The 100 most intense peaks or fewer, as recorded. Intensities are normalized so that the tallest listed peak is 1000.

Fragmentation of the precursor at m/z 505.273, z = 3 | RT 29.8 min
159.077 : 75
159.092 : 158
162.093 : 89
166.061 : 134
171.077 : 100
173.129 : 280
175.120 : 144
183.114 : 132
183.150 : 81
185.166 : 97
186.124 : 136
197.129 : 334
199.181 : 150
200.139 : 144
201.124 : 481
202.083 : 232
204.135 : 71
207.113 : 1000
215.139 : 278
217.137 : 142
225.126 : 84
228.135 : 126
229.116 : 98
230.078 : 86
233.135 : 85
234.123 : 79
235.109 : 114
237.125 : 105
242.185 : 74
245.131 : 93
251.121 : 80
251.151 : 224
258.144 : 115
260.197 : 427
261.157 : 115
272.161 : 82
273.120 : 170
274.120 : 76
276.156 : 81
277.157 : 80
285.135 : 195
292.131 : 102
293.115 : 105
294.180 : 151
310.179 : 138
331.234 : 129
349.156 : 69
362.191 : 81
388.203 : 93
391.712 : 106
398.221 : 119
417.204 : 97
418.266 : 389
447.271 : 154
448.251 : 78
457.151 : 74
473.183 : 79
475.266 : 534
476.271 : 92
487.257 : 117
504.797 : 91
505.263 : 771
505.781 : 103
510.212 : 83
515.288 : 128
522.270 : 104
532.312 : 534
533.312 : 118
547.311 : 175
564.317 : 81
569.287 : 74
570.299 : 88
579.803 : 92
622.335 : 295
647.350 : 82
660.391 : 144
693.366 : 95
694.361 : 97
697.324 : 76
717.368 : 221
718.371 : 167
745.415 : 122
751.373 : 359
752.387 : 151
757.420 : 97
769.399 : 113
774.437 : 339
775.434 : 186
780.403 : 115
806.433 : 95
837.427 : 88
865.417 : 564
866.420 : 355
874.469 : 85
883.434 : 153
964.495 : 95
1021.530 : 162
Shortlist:
1. ELLHFENVNSALK [99%]
Modified residues: none
Chemical formula: C68H108N18O21
Monoisotopic mass: 1512.7936 Da
Intensity explained: 38%
Backbone bonds with an ion: 9 of 12
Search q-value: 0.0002
Measured neutral mass: 1512.797 Da
Annotated peaks: 201.124 [y4-NH3(2+)]; 215.139 [a2]; 225.126 [b2-H2O]; 242.185 [y2-H2O]; 258.144 [y5-NH3(2+)]; 260.197 [y2]; 272.161 [int. SAL]; 273.120 [int. NSA]; 331.234 [y3]; 398.221 [int. LHF]; 418.266 [y4]; 475.266 [b4-H2O]; 476.271 [b4-H2O M+1]; 515.288 [y5-NH3]; 532.312 [y5]; 533.312 [y5 M+1]; 579.803 [y10(2+)]; 622.335 [b5-H2O]; 745.415 [y7]; 751.373 [b6-H2O]; 769.399 [b6]; 865.417 [b7-H2O]; 866.420 [b7-H2O M+1]; 874.469 [y8]; 883.434 [b7]; 964.495 [b8-H2O]; 1021.530 [y9]

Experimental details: The study characterises S-adenosylmethionine synthetase (PfSAMS) of Plasmodium falciparum with a conditional knockdown and proximity-dependent biotin identification (BioID). Parasite lines expressing PfSAMS fused to GFP-BirA were biotin-labelled, and biotinylated proteins from schizonts or gametocytes were enriched on streptavidin and compared with controls to define the PfSAMS interaction network. Proteolytic enzyme: trypsin. Spectra were acquired by HCD fragmentation.